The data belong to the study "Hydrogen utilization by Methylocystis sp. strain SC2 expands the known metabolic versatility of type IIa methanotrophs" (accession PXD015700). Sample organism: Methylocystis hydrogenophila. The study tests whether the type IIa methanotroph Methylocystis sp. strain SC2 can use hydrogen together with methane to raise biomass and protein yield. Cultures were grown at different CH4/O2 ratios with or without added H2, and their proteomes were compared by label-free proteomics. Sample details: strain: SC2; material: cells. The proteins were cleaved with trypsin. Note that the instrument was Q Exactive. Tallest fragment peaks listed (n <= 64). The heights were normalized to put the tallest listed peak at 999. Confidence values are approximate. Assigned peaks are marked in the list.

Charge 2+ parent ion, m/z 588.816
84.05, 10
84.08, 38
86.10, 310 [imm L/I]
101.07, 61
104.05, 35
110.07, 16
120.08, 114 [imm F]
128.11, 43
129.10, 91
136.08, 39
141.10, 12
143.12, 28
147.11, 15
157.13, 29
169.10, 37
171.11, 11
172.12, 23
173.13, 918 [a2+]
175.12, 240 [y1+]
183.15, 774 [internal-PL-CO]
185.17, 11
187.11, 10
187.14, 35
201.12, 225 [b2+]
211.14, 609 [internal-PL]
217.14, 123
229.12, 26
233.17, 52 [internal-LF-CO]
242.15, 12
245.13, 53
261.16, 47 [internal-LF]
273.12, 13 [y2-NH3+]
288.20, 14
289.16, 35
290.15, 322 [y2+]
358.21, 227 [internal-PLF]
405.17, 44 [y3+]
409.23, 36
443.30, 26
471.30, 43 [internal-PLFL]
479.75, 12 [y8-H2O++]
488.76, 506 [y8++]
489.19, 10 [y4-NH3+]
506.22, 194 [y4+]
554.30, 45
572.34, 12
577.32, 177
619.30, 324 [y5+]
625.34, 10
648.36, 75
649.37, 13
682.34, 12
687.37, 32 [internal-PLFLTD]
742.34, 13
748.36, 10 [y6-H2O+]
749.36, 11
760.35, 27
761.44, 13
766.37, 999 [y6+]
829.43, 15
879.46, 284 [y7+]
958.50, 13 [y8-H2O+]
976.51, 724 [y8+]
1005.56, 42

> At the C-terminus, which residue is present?
R, that is, arginine.

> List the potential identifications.
TVPLFLTDDR
Posterior probability: 0.99
Lower-ranked matches: -

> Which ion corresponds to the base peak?
The identity of the m/z 766.37 peak is y6+: the last 6 residues (FLTDDR), charge 1+.

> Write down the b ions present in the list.
b2.